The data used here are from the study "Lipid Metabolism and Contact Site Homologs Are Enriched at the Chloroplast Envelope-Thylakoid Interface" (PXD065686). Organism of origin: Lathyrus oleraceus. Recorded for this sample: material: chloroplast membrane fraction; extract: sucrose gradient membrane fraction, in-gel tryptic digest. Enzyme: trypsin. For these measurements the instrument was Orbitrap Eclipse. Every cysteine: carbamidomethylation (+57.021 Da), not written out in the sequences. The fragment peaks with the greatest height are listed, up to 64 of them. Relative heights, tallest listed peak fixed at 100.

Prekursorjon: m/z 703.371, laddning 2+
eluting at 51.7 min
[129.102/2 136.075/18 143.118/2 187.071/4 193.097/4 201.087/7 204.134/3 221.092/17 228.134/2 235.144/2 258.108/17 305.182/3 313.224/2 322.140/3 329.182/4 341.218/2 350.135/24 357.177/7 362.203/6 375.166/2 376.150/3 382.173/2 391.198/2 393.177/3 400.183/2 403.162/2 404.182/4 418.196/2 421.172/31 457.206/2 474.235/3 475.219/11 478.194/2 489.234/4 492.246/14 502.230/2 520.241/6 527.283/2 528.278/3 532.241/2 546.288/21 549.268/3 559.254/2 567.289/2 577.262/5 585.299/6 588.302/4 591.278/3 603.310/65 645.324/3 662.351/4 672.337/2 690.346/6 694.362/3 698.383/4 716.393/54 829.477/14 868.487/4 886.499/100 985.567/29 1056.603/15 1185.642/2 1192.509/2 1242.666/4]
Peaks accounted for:
129.102,y1-H2O
136.075,imm(Y)
187.071,int(GE)
193.097,a2
201.087,int(EA)
204.134,y2
221.092,b2
228.134,int(AVG)
258.108,int(GEA)
305.182,y3
322.140,a3
341.218,int(AVGI)
350.135,b3
357.177,int(GEAV)
362.203,y4
393.177,a4
400.183,int(PSGTG)
403.162,b4-H2O
421.172,b4
492.246,a5
502.230,b5-H2O
520.241,b5
528.278,y6-H2O
546.288,y6
549.268,a6
559.254,b6-H2O
577.262,b6
585.299,y7-H2O
603.310,y7
662.351,a7
672.337,b7-H2O
690.346,b7
694.362,precursor-H2O++
698.383,y8-H2O
716.393,y8
829.477,y9
868.487,y10-H2O
886.499,y10
985.567,y11
1056.603,y12
1185.642,y13
1242.666,y14
Possible sequences:
- YGEAVGIIGPSGTGK (confidence 99%)
Mods: none; Molecular formula: C62H100N16O21; Calculated mass: 1404.7249 Da; Taxon: Pisum sativum; Measured neutral mass: 1404.727 Da